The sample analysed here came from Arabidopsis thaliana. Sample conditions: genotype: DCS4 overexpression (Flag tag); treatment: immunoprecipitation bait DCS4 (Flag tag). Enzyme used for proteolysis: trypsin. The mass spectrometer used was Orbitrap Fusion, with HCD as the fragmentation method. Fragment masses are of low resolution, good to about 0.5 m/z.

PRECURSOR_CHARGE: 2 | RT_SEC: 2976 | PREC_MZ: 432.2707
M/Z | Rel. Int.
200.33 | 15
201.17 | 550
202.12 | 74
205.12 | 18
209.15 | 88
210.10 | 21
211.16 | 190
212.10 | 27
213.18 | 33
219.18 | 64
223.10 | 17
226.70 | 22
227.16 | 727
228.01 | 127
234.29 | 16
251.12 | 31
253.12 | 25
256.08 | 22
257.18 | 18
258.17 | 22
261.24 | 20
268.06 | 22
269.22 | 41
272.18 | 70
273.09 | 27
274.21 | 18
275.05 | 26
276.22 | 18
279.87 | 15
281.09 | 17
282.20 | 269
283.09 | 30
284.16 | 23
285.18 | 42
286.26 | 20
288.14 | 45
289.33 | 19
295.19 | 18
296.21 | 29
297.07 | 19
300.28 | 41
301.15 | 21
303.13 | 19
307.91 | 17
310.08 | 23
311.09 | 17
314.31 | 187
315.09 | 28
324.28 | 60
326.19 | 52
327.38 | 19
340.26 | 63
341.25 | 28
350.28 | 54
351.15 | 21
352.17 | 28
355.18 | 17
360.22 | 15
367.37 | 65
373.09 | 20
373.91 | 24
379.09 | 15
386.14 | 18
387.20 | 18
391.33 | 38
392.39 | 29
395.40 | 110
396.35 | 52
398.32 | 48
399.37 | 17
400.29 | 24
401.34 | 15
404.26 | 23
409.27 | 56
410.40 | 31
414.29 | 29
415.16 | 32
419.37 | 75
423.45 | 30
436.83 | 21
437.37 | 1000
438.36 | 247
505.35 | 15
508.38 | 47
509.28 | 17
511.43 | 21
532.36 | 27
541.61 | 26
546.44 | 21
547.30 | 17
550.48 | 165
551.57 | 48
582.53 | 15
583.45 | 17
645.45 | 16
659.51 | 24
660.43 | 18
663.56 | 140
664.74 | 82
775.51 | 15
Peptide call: TVLIPIAH - 98%
Mods: none
Molecular formula: C41H70N10O10
Theoretical neutral mass: 862.5276 Da
Intensity explained: 51%
Bonds covered: 5 of 7
Observed mass: 862.527 Da
Fragment matches:
| m/z | ion |
|---|---|
| 227.16 | y2 |
| 340.26 | y3 |
| 437.37 | y4 |
| 550.48 | y5 |
| 663.56 | y6 |
| 201.17 | b2 |
| 314.31 | b3 |
| 209.15 | y2-H2O |
| 296.21 | b3-H2O |
| 438.36 | y4 isotope |
| 551.57 | y5 isotope |